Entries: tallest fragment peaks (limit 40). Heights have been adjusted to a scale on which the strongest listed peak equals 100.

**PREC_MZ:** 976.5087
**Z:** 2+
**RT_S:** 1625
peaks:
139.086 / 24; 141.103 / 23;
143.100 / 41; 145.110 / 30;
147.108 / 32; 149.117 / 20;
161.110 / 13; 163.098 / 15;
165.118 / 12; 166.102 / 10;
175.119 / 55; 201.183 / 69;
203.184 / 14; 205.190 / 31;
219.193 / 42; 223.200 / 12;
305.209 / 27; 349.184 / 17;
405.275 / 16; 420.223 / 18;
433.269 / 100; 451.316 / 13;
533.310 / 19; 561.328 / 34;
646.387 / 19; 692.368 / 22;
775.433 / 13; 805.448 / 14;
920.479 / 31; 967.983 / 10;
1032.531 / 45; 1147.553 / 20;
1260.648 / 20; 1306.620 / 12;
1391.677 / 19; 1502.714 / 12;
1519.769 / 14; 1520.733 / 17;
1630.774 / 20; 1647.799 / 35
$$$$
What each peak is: y1 at 175.119; y3 at 349.184; y4 at 420.223; y5 at 533.310; y6 at 646.387; y7 at 775.433; y9 at 1032.531; y10 at 1147.553; y11 at 1260.648; y12 at 1391.677; y13 at 1519.769; b1 at 433.269; b2 at 561.328; b3 at 692.368; b4 at 805.448; b5 at 920.479; b8 at 1306.620; y13-NH3 at 1502.714; a1 at 405.275; precursor-NH3++ at 967.983; tag ion at 305.209
Top hit: [+304.2054]-QQMLDQEELLASSR
Match confidence: confident, 99%
Next best: none in contention
Modified residues: an iTRAQ 8-plex tag on the N-terminus | Chemical formula: C74[13C]7H138N23[15N]O29S | Backbone bonds with an ion: 11 of 13

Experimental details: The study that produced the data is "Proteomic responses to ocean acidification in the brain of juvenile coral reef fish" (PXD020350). Sampled organism(s): Acanthochromis polyacanthus. The sample: material: whole brain; time: juvenile, 5 weeks old; extract: protein, tryptic peptides, SCX fractionated; mixed channels: control and elevated CO2 (short-term, long-term, inter-generational) for sensitive and tolerant parental phenotypes. enzyme=trypsin. MS/MS acquired on Q Exactive HF.